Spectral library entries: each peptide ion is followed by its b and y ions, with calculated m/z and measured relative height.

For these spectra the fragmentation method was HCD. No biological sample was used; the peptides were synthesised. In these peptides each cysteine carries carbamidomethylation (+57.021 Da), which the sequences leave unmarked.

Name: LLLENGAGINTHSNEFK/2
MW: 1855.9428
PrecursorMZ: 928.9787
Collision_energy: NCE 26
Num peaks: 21
227.175 56 b2
294.181 15 y2
340.259 16 b3
537.267 8 y4
583.345 10 b5
624.299 16 y5
637.810 9 y12^2+
694.831 24 y13^2+
759.353 43 y14^2+
761.358 12 y6
815.895 100 y15^2+
862.405 17 y7
872.437 17 y16^2+
976.448 32 y8
1089.532 11 y9
1146.554 62 y10
1217.591 17 y11
1274.612 41 y12
1388.655 51 y13
1517.698 24 y14
1630.782 15 y15

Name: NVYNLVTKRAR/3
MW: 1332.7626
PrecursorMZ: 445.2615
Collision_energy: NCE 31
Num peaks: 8
175.119 5 y1
214.119 6 b2
316.204 1 y5^2+
365.738 2 y6^2+
422.280 5 y7^2+
479.301 19 y8^2+
560.833 100 y9^2+
610.367 6 y10^2+

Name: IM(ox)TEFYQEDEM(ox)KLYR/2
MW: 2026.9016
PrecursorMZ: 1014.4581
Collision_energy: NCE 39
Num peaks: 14
175.119 66 y1
261.127 100 b2
338.182 44 y2
362.174 29 b3
451.266 41 y3
491.217 10 b4
579.361 39 y4
726.397 11 y5
855.439 12 y6
970.466 15 y7
1099.509 9 y8
1227.567 12 y9
1390.631 9 y10
1537.699 8 y11

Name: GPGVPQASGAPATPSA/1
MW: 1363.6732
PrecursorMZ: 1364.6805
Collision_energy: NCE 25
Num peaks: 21
274.140 5 y3
311.171 1 b4
375.187 2 y4
408.224 1 b5
536.283 4 b6
543.277 25 y6
607.320 16 b7
614.314 5 y7
671.336 2 y8
694.352 14 b8
751.373 9 b9
758.368 5 y9
822.410 100 b10
829.405 6 y10
919.463 3 b11
990.500 17 b12
1054.516 84 y12
1091.548 69 b13
1153.585 2 y13
1210.606 5 y14
1275.633 5 b15

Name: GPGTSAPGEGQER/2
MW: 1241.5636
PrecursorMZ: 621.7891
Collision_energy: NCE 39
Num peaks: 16
155.081 33 b2
175.119 27 y1
212.103 14 b3
304.162 2 y2
313.151 5 b4
386.683 8 y7^2+
432.220 1 y3
489.242 25 y4
593.278 1 y12^2+
618.284 4 y5
675.306 12 y6
772.358 100 y7
843.396 22 y8
930.428 37 y9
1031.475 6 y10
1088.497 19 y11

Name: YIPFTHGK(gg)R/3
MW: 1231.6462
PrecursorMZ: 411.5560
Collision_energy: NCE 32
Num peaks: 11
175.119 21 y1
277.155 10 b2
306.172 41 y4^2+
356.696 36 y5^2+
417.257 8 y2
430.230 36 y6^2+
474.278 63 y3
478.757 64 y7^2+
611.337 64 y4
712.385 100 y5
859.453 46 y6

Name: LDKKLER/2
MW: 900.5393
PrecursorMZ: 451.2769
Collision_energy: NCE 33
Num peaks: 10
175.119 40 y1
229.118 7 b2
273.174 5 y4^2+
304.162 10 y2
337.221 75 y5^2+
394.735 45 y6^2+
417.246 64 y3
545.341 100 y4
673.436 40 y5
788.462 38 y6

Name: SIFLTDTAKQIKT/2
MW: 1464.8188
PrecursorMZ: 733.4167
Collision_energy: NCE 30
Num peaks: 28
120.066 1 y1
201.123 71 b2
248.160 44 y2
348.192 100 b3
361.245 7 y3
452.759 1 y8^2+
461.276 14 b4
489.303 10 y4
503.282 13 y9^2+
553.298 3 b10^2+
559.824 18 y10^2+
562.324 6 b5
617.398 11 y5
633.359 75 y11^2+
673.888 1 b12^2+
677.350 2 b6
688.435 10 y6
689.901 3 y12^2+
778.398 3 b7
789.483 18 y7
849.435 4 b8
904.510 31 y8
977.530 4 b9
1005.557 69 y9
1105.589 18 b10
1118.642 29 y10
1218.673 30 b11
1265.710 28 y11

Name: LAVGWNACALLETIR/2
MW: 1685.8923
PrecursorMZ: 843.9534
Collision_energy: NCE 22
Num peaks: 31
175.119 10 y1
185.128 17 b2
284.197 12 b3
288.203 7 y2
341.218 11 b4
389.251 23 y3
518.293 30 y4
527.298 23 b5
580.808 2 y10^2+
631.377 31 y5
641.341 14 b6
673.848 11 y11^2+
702.359 22 y12^2+
712.378 15 b7
744.461 18 y6
751.893 100 y13^2+
787.411 10 y14^2+
815.499 22 y7
872.408 7 b8
943.445 6 b9
975.529 44 y8
1046.566 40 y9
1056.530 11 b10
1160.609 60 y10
1169.614 9 b11
1298.656 7 b12
1346.688 16 y11
1399.704 2 b13
1403.710 34 y12
1502.778 4 y13
1512.788 2 b14

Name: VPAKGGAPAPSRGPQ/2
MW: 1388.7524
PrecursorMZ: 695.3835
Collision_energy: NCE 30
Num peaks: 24
147.076 1 y1
197.128 17 b2
244.129 4 y2
268.166 13 b3
301.151 2 y3
396.261 23 b4
453.282 8 b5
457.252 1 y4
510.303 5 b6
545.312 4 b12^2+
561.804 37 y12^2+
581.341 48 b7
597.323 9 y13^2+
622.349 3 b14^2+
641.337 17 y6
645.849 92 y14^2+
712.374 3 y7
749.430 8 b9
809.426 100 y8
880.464 9 y9
937.485 18 y10
994.506 70 y11
1122.601 6 y12
1193.639 15 y13

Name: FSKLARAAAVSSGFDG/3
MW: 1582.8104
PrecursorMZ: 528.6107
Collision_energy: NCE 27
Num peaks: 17
191.066 71 y2
235.108 6 b2
338.135 5 y3
423.253 2 b8^2+
458.772 13 b9^2+
476.287 2 b4
508.306 27 b10^2+
551.822 23 b11^2+
595.338 12 b12^2+
611.315 3 y13^2+
623.849 100 b13^2+
675.362 5 y14^2+
697.383 37 b14^2+
754.896 8 b15^2+
916.536 6 b9
1015.605 7 b10
1246.690 14 b13